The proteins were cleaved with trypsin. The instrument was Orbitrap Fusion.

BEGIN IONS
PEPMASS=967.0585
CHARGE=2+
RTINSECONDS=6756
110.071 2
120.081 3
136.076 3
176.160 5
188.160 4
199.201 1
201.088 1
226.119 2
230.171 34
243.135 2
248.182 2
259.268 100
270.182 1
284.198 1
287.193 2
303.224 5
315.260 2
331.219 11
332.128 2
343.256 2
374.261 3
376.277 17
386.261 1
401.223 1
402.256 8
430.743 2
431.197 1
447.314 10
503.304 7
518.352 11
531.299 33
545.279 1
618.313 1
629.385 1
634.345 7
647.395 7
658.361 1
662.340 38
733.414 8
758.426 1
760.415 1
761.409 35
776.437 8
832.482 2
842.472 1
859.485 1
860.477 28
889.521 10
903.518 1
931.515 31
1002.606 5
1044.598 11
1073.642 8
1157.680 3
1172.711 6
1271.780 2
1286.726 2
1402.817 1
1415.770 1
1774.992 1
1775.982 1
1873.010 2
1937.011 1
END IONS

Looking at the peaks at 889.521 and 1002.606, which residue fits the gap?
Observed 113.085, residue mass 113.084, matched to leucine or isoleucine (L/I).

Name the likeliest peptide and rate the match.
1) (tmt)-TAEMVVAIIEEAAK(tmt) 99%

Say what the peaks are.
  201.088 internal AE
  230.171 intact tag
  243.135 internal IE
  270.182 internal VVA
  284.198 internal VAI
  303.224 a1
  331.219 b1
  332.128 internal AEM
  374.261 a2
  376.277 y1
  401.223 internal MVVA
  402.256 b2
  431.197 internal AEMV
  447.314 y2
  503.304 a3
  518.352 y3
  531.299 b3
  629.385 y4-H2O
  634.345 a4
  647.395 y4
  662.340 b4
  733.414 a5
  758.426 y5-H2O
  761.409 b5
  776.437 y5
  832.482 a6
  842.472 b6-H2O
  860.477 b6
  889.521 y6
  903.518 a7
  931.515 b7
  1002.606 y7
  1044.598 b8
  1073.642 y8
  1157.680 b9
  1172.711 y9
  1271.780 y10
  1286.726 b10
  1402.817 y11
  1415.770 b11

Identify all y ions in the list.
y1, y2, y3, y4, y5, y6, y7, y8, y9, y10 and y11.

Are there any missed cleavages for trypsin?
None were missed.

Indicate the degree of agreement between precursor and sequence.
The calculated m/z is 967.0576, so the error is +0.9 ppm.

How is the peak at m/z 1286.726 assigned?
m/z: 1286.726 | Ion: b10 | Description: the first 10 residues (TAEMVVAIIE), charge 1+